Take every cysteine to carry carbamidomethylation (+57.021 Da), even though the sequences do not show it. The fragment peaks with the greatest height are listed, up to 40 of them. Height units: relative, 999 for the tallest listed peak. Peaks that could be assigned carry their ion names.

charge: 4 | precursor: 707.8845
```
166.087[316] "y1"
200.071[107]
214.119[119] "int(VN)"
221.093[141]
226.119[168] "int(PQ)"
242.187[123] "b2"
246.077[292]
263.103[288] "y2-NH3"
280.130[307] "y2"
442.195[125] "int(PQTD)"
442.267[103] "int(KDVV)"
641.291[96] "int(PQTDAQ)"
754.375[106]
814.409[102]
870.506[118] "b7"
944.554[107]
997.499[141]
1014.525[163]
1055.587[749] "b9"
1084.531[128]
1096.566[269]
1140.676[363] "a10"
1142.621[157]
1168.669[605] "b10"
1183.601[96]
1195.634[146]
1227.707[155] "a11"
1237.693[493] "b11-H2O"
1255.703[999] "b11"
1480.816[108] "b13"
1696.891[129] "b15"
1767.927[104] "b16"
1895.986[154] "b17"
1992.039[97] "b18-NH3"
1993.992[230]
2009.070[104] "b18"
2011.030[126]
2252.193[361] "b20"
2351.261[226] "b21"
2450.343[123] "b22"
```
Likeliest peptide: LKTIREEGQISPQTDAQLKDVVVNF (99%)
Calculated monoisotopic mass: 2827.5080 Da
Bond coverage: 15 of 24
Source protein: ATP synthase subunit alpha, mitochondrial (atp-1, Q9XXK1)
Position in protein: 508-532
Taxon: Caenorhabditis elegans
Measured neutral mass: 2827.509 Da

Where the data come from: Species of origin: Caenorhabditis elegans. The study asks whether the disordered C-terminal domain of the synaptonemal complex protein SYP-4 carries phosphorylation sites that regulate meiotic crossovers in C. elegans. HA-tagged SYP-4 was immunoprecipitated from meiotic nuclei of synchronised young adults (three biological replicates; two trypsin-digested, one chymotrypsin-digested) and analysed for phosphosites. There are no treatment or genotype comparisons. Sample conditions: strain: syp-4::ha(ie29); gfp::cosa-1(meIs8); genotype: HA-tagged SYP-4, GFP-tagged COSA-1; material: meiotic nuclei from germline; time: young adult (48 hours after L1); medium: peptone-enriched nematode growth medium with E. coli OP50; treatment: bait: anti-HA antibody (SYP-4::HA); extract: anti-HA immunoprecipitation, in-gel digestion. The digestion used chymotrypsin.